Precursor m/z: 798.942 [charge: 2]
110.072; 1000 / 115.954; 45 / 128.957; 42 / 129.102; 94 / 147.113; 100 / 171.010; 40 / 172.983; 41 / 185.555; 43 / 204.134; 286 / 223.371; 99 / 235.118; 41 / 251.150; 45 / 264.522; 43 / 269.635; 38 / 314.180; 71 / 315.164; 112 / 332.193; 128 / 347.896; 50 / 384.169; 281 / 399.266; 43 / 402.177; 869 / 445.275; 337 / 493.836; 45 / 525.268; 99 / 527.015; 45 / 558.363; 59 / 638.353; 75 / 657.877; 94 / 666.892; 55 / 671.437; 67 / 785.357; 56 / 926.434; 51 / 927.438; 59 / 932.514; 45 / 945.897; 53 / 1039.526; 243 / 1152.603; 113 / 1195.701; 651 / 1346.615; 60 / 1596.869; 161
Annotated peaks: 147.113 y1, 204.134 y2, 332.193 y3, 445.275 y4, 558.363 y5, 671.437 y6, 1195.701 y11, 666.892 y12++, 402.177 b3, 926.434 b8, 1039.526 b9, 1152.603 b10, 129.102 y1-H2O, 314.180 y3-H2O, 315.164 y3-NH3, 657.877 y12-H2O++, 384.169 b3-H2O, 1596.869 parent, 235.118 int. HP, 525.268 int. PNEAI, 638.353 int. PNEAIL, 110.072 imm(H), 927.438 b8 iso1
Best match: TYHPNEAILILQGK - 0.99
Mods: none
Molecular formula: C73H117N19O21
Monoisotopic mass: 1595.8671 Da
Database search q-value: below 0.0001
Species: Nitrososphaera viennensis

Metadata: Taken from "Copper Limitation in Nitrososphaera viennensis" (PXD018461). The sample was taken from Nitrososphaera viennensis EN76. Sample details: strain: EN76; material: cells; treatment: copper limitation (TETA chelator); time: 13 days; extract: TRIzol protein extract. Proteins were proteolysed with trypsin. The measurements were made on Q Exactive Plus. The software merged each recognised isotope cluster into one peak at charge 1.